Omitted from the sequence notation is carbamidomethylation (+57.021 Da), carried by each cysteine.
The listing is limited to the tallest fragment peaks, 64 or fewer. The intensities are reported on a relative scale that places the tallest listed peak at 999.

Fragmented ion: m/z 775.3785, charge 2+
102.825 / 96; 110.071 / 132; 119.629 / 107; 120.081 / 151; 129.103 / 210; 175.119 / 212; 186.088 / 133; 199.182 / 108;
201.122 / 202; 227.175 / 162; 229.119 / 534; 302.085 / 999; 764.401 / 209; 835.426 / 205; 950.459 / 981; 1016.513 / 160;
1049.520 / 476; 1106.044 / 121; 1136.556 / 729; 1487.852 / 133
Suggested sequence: LDGQSVDAAELFER
Confidence: 99%
Close rivals: none
Modifications: none; Elemental formula: C66H104N18O25; Monoisotopic mass: 1548.7420 Da; Precursor error: +0.3 ppm; Bond coverage: 7 of 13; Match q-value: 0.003; Peptide ends: one end was not made by the enzyme; Order not fixed by the main ion series: L1-D2, G3-Q4, A9-E13
Peak identities:
ion	m/z
immonium F	120.081
y1	175.119
internal-GQ	186.088
a2	201.122
b2	229.119
y6	764.401
y7	835.426
y8	950.459
y9	1049.520
y10	1136.556

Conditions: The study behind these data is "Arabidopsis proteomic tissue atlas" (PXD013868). Sample: Arabidopsis thaliana. Experimental condition: strain: Columbia-0; genotype: wild type. Digestion was done with trypsin. MS instrument: Q Exactive HF | fragmentation: HCD.